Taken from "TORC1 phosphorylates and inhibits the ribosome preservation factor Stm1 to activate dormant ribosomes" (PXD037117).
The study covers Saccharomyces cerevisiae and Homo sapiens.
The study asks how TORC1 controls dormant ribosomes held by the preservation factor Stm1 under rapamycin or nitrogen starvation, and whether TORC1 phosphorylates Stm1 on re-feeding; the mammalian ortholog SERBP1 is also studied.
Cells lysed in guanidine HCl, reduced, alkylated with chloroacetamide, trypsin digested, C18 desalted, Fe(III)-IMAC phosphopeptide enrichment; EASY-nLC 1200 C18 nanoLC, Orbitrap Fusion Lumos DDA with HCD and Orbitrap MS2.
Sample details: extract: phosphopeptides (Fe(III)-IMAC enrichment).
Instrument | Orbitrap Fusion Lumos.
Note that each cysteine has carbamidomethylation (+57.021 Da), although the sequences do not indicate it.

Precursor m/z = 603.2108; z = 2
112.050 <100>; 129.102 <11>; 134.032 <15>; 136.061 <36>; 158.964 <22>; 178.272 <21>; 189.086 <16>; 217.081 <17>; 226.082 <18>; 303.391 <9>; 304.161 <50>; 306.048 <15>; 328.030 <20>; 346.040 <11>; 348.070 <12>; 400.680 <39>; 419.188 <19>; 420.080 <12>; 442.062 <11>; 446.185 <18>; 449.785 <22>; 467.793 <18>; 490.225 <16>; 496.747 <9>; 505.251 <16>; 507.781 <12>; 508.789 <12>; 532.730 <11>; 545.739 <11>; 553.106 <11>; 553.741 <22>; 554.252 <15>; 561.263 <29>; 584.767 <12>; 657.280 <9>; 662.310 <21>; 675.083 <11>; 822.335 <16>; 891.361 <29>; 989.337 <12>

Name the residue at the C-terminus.
The residue is arginine (R).

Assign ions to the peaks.
304.161 y2 +ER, 419.188 y3 +D, 490.225 y4 +A, 561.263 y5 +A, 662.310 y6 +T, 822.335 y7 +C, 989.337 y8 +S[+79.9663], 217.081 b2 +SE, 891.361 y8-H3PO4, 446.185 y8-H3PO4++, 189.086 a2

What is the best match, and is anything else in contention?
#1 SES[+79.9663]CTAADER [firm, 99%]